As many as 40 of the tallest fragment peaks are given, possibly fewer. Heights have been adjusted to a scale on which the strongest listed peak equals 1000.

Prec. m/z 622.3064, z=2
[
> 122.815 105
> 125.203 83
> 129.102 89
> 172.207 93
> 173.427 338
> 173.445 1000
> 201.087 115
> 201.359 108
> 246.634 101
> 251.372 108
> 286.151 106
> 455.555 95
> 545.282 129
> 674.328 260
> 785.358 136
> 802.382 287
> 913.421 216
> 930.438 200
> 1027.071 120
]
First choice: EALQQEGGQQR
Estimated probability: 99%
Modified residues: none; Calculated mass: 1242.5953 Da; Mass error: +2.4 ppm; Matched intensity: 39%; Cleavages seen: 5 of 10; Protein match: Golgin subfamily A member 4 (Golga4, Q91VW5); Location: 1336-1346; Protein's organism: Mus musculus; Precursor neutral mass: 1242.598 Da; Residues whose order the peaks leave open: E1-A2, G7-R11
Assignments: 201.087 = b2 | 286.151 = y2-NH3 | 545.282 = y5 | 674.328 = y6 | 785.358 = y7-NH3 | 802.382 = y7 | 913.421 = y8-NH3 | 930.438 = y8

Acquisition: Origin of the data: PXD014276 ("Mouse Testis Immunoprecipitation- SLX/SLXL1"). Species of origin: Mus musculus. Sample conditions: material: testis lysate; treatment: SLX/SLXL1 antibody immunoprecipitation. enzyme=trypsin. Fragment ions were generated by HCD.